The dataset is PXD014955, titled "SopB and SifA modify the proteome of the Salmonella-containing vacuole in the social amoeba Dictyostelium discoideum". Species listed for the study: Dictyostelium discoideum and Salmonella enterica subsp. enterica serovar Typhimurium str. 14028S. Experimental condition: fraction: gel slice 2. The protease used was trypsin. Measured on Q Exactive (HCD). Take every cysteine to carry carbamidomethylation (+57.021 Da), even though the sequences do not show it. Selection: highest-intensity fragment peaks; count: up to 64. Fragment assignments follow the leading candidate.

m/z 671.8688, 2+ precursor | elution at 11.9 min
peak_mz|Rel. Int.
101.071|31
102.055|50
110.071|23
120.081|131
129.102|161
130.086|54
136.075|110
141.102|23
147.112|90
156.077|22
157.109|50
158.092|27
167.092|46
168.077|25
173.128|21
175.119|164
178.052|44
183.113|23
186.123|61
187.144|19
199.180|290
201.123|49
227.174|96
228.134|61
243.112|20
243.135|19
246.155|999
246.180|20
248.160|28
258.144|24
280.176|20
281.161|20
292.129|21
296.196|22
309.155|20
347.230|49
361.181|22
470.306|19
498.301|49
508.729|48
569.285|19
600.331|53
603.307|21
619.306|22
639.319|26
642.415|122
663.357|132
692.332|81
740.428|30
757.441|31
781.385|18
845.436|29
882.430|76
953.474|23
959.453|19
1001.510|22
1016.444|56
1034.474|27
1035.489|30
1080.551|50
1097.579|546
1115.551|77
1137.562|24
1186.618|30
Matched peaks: y1 +R (175.119); y2 +A (246.155); y3 +D (361.181); y5 +LE (603.307); y7 +LE (845.436); y10 +LVE (1186.618); b4 (498.301); b6 +LE (740.428); b9 +LED (1097.579); y1-H2O (157.109); y1-NH3 (158.092); b9-NH3 (1080.551); a4 (470.306); p-NH3^2 (663.357); EL internal (243.135); imm E (102.055)
First choice: RLVELELEDAR
Certainty: 0.99
Modified residues: none | Chemical formula: C57H99N17O20 | Precursor mass error: -1.6 ppm | Source protein: Myosin-2 heavy chain (mhcA, P08799) | Residues whose order the peaks leave open: L2-E4, L5-E6, L7-E8